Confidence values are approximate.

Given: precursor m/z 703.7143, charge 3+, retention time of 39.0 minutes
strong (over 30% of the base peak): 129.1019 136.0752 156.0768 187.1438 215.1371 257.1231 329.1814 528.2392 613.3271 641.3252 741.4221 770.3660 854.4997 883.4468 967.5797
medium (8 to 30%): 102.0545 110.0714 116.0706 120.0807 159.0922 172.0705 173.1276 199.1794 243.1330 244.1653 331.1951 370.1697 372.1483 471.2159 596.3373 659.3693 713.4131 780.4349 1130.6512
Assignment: TINITAVGGNATLLELGVDTH [almost certain, 99%]
Formula: C91H153N25O32
Theoretical neutral mass: 2108.1113 Da
Precursor error: +4.6 ppm
Bonds covered: 11 of 20
Organism: Vibrio cholerae
Peak annotations: 156.0768 y1+; 257.1231 y2+; 372.1483 y3+; 471.2159 y4+; 528.2392 y5+; 641.3252 y6+; 770.3660 y7+; 883.4468 y8+; 215.1371 b2+; 329.1814 b3+; 713.4131 b7+; 596.3373 b6-H2O+; 187.1438 a2+; 172.0705 internal GN; 243.1330 internal LE; 102.0545 immonium E; 110.0714 immonium H

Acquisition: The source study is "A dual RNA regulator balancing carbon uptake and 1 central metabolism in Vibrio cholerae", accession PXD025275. Species of origin: Vibrio cholerae O1 biovar El Tor str. N16961. Sample details: material: cell lysate immunoprecipitate; genotype: wild type with SPA-tagged vcdP over-expression plasmid; treatment: anti-FLAG pull-down; medium: LB; time: mid-log phase. Digested with trypsin. Mass spectrometer Q Exactive Plus, fragmentation HCD.